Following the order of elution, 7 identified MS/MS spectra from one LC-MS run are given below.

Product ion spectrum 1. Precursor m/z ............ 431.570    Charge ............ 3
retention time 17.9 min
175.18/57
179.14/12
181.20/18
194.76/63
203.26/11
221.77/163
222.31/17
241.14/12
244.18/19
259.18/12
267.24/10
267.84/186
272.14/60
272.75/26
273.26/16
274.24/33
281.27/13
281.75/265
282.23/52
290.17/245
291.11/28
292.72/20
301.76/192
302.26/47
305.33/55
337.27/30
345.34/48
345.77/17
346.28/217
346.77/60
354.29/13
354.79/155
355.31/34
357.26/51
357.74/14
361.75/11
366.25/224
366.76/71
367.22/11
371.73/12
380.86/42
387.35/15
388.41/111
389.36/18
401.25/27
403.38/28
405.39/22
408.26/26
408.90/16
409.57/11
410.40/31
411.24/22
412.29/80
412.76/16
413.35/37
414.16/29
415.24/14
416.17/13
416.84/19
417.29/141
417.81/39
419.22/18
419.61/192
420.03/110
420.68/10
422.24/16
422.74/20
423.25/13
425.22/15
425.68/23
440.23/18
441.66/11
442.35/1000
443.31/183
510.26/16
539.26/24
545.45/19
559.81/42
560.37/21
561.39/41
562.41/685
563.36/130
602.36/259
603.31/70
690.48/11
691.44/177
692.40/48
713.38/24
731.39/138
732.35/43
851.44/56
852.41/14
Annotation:
  175.18 y1 +R
  274.24 y2 +V
  345.34 y3 +A
  442.35 y4 +P
  221.77 y4^2
  602.36 y5 +C[Carbamidomethyl]
  301.76 y5^2
  731.39 y6 +E
  366.25 y6^2
  562.41 b2 +K[TMTpro]E
  281.75 b2^2
  691.44 b3 +E
  346.28 b3^2
  851.44 b4 +C[Carbamidomethyl]
  559.81 b7^2 +PAV
  713.38 y6-H2O
  417.29 b4-H2O^2
  405.39 a1
  443.31 y4 M+1
  563.36 b2 M+1
  603.31 y5 M+1
  692.40 b3 M+1
  732.35 y6 M+1
  852.41 b4 M+1
Likeliest peptide: K[TMTpro]EEC[Carbamidomethyl]PAVR
Match confidence: high, 90%

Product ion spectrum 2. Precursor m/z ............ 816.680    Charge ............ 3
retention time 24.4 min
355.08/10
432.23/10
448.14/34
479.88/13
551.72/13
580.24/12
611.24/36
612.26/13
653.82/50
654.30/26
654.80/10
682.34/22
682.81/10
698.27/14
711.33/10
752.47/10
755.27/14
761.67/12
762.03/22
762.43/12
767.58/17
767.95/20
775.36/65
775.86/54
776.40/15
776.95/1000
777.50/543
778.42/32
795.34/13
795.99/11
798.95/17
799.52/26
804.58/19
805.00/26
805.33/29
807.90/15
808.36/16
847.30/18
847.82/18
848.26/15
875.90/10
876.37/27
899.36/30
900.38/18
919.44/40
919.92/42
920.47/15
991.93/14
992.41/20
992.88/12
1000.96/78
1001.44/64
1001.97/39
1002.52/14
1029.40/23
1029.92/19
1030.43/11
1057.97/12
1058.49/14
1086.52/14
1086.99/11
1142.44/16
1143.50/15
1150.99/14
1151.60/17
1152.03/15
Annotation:
  448.14 y5
  611.24 y6 +Y
  899.36 y10
  653.82 b13^2
  682.34 b14^2 +G
  775.36 b16^2 +GE
  919.44 b20^2
  1000.96 b21^2 +Y
  1029.40 b22^2 +G
  612.26 y6 M+1
  900.38 y10 M+1
Likeliest peptide: [TMTpro]-GGSGGSHGGGSGFGGESGGSYGGGEE
Match confidence: high, 90%

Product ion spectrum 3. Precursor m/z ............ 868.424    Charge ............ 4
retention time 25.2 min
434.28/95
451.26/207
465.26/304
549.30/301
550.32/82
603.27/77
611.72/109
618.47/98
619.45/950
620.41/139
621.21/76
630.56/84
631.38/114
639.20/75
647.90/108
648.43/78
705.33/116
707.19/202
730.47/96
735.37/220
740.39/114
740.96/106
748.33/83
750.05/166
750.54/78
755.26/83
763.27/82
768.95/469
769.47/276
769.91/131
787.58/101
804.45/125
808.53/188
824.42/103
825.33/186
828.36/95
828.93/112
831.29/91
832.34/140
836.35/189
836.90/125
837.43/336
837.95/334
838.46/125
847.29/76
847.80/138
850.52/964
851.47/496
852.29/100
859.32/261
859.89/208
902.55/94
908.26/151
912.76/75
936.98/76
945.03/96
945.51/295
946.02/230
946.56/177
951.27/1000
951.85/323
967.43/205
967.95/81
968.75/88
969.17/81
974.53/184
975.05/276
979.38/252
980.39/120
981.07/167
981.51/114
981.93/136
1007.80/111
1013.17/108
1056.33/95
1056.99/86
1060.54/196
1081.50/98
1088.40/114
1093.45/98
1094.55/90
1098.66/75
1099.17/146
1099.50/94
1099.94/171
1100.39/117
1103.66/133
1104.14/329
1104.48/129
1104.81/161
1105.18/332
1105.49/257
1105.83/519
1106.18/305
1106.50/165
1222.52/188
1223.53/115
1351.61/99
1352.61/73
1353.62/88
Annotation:
  451.26 y1 +K[TMTpro]
  619.45 y3 +PA
  768.95 y9^2
  837.43 y10^2 +H
  945.51 y12^2 +SE
  981.07 y13^2 +A
  912.76 y20^3
  434.28 b1 +[TMTpro]-E
  549.30 b2 +D
  735.37 b4 +GE
  850.52 b5 +D
  979.38 b6 +E
  1093.45 b7 +N
  1222.52 b8 +E
  1351.61 b9 +E
  967.43 b15^2
  1088.40 b18^2 +GGQ
  951.27 b21^3 +NK[TMTpro]E
  730.47 y4-H2O
  832.34 b5-H2O
  550.32 b2 M+1
  620.41 y3 M+1
  851.47 b5 M+1
  980.39 b6 M+1
  1223.53 b8 M+1
Likeliest peptide: [TMTpro]-EDGEDENEEGTASEHGGQNK[TMTpro]EPAK[TMTpro] via the M+1 peak
Match confidence: high, 95%

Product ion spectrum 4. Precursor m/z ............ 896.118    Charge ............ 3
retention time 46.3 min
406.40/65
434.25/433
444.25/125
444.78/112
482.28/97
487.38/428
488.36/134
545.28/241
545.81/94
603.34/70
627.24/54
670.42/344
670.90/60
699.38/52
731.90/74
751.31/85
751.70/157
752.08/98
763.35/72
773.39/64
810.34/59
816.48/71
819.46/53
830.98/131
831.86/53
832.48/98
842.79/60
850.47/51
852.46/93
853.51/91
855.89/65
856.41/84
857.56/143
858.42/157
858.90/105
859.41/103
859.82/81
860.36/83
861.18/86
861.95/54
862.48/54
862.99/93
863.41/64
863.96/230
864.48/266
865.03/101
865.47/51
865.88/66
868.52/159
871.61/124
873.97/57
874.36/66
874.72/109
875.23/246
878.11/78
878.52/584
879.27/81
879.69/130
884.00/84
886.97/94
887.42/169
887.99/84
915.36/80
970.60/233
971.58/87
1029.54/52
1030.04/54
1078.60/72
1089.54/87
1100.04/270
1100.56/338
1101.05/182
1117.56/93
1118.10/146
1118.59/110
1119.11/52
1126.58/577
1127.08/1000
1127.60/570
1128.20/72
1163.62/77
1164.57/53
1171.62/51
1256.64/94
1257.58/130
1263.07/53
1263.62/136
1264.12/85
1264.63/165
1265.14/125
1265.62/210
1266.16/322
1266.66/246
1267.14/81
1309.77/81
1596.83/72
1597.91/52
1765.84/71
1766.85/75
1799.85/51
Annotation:
  487.38 y5
  887.42 y8 +RED
  1089.54 y10 +SD
  545.28 y10^2
  858.42 y17^2
  915.36 y18^2 +L
  1029.54 y21^2 +ASA
  1126.58 y23^2 +PP
  751.70 y23^3
  434.25 b1 +[TMTpro]-E
  699.38 b4 +PPA
  857.56 b6 +SA
  970.60 b7 +L
  670.42 b11^2
  1596.83 b14 +AAD
  1100.04 b19^2
  1257.58 y12-H2O
  1117.56 y23-H2O^2
  406.40 a1
  488.36 y5 M+1
  971.58 b7 M+1
  1597.91 b14 M+1
Likeliest peptide: [TMTpro]-EPPASALPGSQAADSDREDAAVAR via the M+1 peak
Match confidence: high, 85%
Alternative assignments: [TMTpro]-EPPASALPGSQ[Deamidated]AADSDREDAAVAR - very low, 5%
The 1 Da shift has two readings: isotope or deamidation.

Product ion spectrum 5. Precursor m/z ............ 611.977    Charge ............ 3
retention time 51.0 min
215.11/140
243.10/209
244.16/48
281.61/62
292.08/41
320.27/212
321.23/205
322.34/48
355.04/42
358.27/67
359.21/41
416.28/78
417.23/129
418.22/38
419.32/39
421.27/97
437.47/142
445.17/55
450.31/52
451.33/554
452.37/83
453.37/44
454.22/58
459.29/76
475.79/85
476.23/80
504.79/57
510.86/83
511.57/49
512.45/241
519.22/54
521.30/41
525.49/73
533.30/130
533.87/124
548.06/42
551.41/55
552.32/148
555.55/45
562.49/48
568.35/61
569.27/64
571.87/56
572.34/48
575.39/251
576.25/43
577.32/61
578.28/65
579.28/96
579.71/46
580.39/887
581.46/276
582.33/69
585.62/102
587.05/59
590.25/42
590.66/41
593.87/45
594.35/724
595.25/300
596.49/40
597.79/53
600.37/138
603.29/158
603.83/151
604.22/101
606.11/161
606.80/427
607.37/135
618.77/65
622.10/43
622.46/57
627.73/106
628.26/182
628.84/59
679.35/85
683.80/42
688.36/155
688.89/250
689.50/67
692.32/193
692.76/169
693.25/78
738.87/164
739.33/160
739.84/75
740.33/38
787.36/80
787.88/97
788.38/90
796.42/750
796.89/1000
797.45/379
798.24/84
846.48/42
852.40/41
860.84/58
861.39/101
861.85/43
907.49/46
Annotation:
  451.33 y1 +K[TMTpro]
  580.39 y2 +E
  679.35 y3 +V
  533.30 y6^2 +DRD
  606.80 y7^2 +F
  688.36 y8^2 +Y
  738.87 y9^2 +T
  796.89 y10^2 +D
  861.39 y11^2 +E
  243.10 b2 +LE
  358.27 b3 +D
  459.29 b4 +T
  628.26 b10^2
  692.32 b11^2 +E
  215.11 a2
  606.11 prec-H2O^3
  452.37 y1 M+1
  581.46 y2 M+1
Likeliest peptide: LEDTYFDRDVEK[TMTpro]
Match confidence: very high, 99%

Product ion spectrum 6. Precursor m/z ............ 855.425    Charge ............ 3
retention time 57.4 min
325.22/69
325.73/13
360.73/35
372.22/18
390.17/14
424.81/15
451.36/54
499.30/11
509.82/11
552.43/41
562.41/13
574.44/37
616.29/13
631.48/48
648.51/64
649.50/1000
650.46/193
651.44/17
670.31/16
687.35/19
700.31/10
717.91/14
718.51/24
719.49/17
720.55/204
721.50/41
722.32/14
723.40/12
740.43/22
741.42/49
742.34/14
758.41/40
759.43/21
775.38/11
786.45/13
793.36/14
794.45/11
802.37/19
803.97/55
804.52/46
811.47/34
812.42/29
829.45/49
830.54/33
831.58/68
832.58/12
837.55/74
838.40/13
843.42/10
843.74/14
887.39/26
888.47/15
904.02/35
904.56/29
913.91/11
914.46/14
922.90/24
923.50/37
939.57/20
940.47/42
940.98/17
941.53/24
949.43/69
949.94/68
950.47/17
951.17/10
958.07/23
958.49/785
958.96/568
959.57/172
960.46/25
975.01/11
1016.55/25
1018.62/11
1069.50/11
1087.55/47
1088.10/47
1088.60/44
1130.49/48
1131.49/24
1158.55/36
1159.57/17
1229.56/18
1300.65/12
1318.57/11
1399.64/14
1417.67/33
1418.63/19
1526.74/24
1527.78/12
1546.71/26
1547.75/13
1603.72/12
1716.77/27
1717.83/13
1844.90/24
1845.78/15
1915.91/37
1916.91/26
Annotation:
  451.36 y1 +K[TMTpro]
  552.43 y2 +T
  649.50 y3 +P
  325.22 y3^2
  720.55 y4 +A
  360.73 y4^2
  574.44 y8^2
  803.97 y13^2
  904.02 y15^2 +AE
  1088.10 y19^2
  758.41 b8
  829.45 b9 +A
  1130.49 b12 +EGD
  1318.57 b14 +ST
  1417.67 b15 +V
  1546.71 b16 +E
  1603.72 b17 +G
  1716.77 b18 +L
  1844.90 b19 +Q
  922.90 b19^2
  1915.91 b20 +A
  631.48 y3-H2O
  831.58 y5-NH3
  740.43 b8-H2O
  741.42 b8-NH3
  811.47 b9-H2O
  940.47 b10-H2O
  958.49 b10 or b20^2
  650.46 y3 M+1
  721.50 y4 M+1
  742.34 b8-NH3 M+1
  759.43 b8 M+1
  832.58 y5-NH3 M+1
  1131.49 b12 M+1
  1418.63 b15 M+1
  1547.75 b16 M+1
  1717.83 b18 M+1
  1845.78 b19 M+1
  1916.91 b20 M+1
Likeliest peptide: NTSSPEAAAEGDSTVEGLQAPTK[TMTpro]
Match confidence: very high, 99%

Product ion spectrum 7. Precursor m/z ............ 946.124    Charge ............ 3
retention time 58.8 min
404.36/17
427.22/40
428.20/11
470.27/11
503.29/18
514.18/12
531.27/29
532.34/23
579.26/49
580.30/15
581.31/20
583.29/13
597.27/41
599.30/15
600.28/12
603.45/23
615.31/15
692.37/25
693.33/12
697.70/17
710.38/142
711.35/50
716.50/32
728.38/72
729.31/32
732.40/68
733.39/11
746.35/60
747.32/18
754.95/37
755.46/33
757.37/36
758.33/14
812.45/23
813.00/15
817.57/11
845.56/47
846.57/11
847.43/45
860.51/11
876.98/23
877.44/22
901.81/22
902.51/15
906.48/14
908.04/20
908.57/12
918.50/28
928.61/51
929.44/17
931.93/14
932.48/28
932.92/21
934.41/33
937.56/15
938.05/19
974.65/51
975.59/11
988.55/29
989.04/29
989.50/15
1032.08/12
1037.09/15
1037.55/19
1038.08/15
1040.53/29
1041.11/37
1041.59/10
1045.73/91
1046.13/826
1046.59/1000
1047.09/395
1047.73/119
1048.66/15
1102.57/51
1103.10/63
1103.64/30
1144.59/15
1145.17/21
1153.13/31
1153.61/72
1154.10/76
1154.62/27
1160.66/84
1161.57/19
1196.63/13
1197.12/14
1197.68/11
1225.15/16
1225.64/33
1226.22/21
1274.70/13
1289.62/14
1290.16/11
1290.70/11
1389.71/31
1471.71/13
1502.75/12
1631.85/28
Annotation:
  531.27 y5
  757.37 y7 +PE
  754.95 y10^2 +YRK[TMTpro]
  812.45 y11^2 +D
  876.98 y12^2 +E
  1046.13 y15^2 +PIQ
  1102.57 y16^2 +I
  1153.13 y17^2 +T
  1040.53 b15^2
  427.22 b4-H2O
  728.38 b7-H2O
  428.20 b4-H2O M+1
  729.31 b7-H2O M+1
  758.33 y7 M+1
Likeliest peptide: EEEGSTIPIQEDYRK[TMTpro]PEPAC[Carbamidomethyl]SP
Match confidence: very high, 99%

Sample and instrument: In terms of species, the sample is from Homo sapiens. The peptides come from proteins digested with trypsin. Note that fragmentation was by CID. MS2 resolution: low (0.5 m/z tolerance).